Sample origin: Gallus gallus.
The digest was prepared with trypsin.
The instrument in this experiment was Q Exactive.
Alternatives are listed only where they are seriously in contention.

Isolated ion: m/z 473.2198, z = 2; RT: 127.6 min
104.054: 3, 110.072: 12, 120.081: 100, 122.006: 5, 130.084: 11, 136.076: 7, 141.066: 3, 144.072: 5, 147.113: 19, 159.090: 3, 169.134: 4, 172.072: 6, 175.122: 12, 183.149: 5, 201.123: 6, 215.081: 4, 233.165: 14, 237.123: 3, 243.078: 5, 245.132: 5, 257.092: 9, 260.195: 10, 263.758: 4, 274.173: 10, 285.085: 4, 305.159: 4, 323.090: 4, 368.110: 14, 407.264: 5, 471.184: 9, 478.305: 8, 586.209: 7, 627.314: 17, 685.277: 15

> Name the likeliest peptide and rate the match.
1. NGFC[Methylthio]AFLK [90%]

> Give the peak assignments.
120.081 -> imm. F, 130.084 -> y1-NH3, 147.113 -> y1, 172.072 -> b2, 260.195 -> y2, 368.110 -> internal FC[Methylthio]A, 407.264 -> y3, 478.305 -> y4